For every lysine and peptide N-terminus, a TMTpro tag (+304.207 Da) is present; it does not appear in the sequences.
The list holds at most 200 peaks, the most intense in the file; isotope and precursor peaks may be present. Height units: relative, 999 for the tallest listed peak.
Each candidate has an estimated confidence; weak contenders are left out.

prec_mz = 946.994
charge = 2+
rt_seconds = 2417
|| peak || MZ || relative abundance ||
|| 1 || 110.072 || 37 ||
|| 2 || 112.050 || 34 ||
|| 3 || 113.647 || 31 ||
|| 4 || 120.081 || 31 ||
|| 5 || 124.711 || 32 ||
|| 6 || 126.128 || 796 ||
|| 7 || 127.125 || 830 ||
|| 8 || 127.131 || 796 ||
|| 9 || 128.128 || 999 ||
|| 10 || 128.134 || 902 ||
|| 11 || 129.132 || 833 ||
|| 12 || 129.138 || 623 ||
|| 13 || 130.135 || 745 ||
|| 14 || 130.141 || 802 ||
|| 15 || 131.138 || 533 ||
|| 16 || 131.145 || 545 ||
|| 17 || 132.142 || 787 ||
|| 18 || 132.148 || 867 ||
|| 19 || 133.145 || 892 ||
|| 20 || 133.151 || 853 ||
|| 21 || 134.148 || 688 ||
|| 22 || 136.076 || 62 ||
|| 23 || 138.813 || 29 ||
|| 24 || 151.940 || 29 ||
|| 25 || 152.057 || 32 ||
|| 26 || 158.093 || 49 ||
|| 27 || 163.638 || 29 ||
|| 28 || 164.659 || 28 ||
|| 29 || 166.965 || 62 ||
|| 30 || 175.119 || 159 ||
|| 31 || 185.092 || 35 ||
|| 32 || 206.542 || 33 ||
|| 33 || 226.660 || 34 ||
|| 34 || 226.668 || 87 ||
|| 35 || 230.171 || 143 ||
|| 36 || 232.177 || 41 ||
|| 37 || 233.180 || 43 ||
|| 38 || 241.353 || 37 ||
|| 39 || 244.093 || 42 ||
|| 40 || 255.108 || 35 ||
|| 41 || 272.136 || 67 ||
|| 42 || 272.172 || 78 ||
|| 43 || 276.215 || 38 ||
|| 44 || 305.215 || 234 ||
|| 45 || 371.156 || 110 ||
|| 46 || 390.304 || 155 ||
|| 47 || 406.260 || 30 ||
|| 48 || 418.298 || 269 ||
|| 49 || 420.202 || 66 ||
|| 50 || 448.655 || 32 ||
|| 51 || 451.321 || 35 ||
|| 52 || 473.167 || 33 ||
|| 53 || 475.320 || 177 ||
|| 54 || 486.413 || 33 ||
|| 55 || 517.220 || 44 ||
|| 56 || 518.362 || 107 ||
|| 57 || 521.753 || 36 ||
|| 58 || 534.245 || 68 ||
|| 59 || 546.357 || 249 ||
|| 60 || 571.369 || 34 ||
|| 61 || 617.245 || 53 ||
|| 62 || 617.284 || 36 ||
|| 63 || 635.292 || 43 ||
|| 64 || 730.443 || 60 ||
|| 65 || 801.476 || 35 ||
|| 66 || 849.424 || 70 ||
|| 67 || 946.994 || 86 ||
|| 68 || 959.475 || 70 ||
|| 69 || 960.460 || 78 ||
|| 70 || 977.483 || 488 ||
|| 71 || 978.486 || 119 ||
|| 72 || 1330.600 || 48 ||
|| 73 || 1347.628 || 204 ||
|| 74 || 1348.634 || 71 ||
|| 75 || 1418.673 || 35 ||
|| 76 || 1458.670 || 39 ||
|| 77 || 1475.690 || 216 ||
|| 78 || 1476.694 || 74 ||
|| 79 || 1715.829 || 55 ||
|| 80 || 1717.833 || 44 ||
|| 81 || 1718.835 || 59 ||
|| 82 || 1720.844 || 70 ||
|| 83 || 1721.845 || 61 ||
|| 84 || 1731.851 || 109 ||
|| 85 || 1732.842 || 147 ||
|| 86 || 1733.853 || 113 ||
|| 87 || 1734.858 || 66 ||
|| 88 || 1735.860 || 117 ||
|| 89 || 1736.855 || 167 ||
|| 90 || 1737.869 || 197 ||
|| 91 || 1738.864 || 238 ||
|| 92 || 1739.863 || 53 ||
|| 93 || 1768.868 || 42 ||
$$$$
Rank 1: IGAPSADQTLTNMNR (confidence 99%)
Mods: only the fixed ones | Share of listed intensity explained: 85% | Bonds covered: 11 of 14 | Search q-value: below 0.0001 | From protein: E3 ubiquitin-protein ligase UHRF2 (UHRF2, Q96PU4) | Position in protein: 521-535 | Measured neutral mass: 1891.973 Da | Residues the ladder does not order: P4-S5, T9-L10, M13-N14
Peak assignments:
reporter: 128.13
reporter: 128.13
reporter: 133.15
reporter: 132.15
reporter: 133.15
reporter: 129.13
reporter: 127.13
reporter: 130.14
reporter: 126.13
reporter: 127.13
reporter: 132.14
reporter: 130.14
reporter: 134.15
reporter: 129.14
reporter: 131.15
reporter: 131.14
y8: 977.48
b1: 418.30
b3: 546.36
tag ion: 305.22
y14: 1475.69
y12: 1347.63
b2: 475.32
y1: 175.12
a1: 390.30
y8 isotope: 978.49
int(PSAD): 371.16
a3: 518.36
precursor 2+: 946.99
y8-NH3: 960.46
y14 isotope: 1476.69
y12 isotope: 1348.63
y7: 849.42
y8-H2O: 959.48
y4: 534.25
y2-NH3: 272.14
y3: 420.20
b5: 730.44
y1-NH3: 158.09
y12-NH3: 1330.60
y4-NH3: 517.22
y5: 635.29
int(DQ): 244.09
y14-NH3: 1458.67
y5-H2O: 617.28
y13: 1418.67
int(PS): 185.09
b6: 801.48

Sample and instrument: The biological material was derived from Homo sapiens. The sample: strain: LNCaP; material: nuclear lysate. The digesting enzyme was trypsin. Spectra from Orbitrap Exploris 480, fragmentation method HCD.